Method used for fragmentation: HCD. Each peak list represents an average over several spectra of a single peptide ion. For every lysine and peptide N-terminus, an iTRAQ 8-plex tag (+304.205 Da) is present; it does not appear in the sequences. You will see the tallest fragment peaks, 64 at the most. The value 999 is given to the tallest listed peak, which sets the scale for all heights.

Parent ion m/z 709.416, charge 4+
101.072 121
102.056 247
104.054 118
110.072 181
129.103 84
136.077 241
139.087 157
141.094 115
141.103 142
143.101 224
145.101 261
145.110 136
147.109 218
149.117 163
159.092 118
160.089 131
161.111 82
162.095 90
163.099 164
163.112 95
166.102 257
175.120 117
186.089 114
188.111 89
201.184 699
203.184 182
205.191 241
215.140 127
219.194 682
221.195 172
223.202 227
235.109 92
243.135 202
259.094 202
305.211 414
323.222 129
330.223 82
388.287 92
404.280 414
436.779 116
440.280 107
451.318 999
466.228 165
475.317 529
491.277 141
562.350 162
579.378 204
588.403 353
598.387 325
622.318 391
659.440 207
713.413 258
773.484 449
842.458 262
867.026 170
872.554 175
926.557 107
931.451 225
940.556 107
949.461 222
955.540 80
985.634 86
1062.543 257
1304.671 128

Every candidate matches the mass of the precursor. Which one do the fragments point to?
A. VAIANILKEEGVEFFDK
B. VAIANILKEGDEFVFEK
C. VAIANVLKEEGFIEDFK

Answer: C
b and y ions matched to peaks: 7 for A, 7 for B and 14 for C.

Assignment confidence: near certain
Explained peaks: Imm-E = 102.056; cleaved tag = 305.211; b1 = 404.280; y1 = 451.318; b2 = 475.317; b3 = 588.403; y2 = 598.387; b4 = 659.440; y3 = 713.413; b5 = 773.484; y4 = 842.458; b11^2+ = 867.026; b6 = 872.554; b12^2+ = 940.556; y5 = 955.540; b7 = 985.634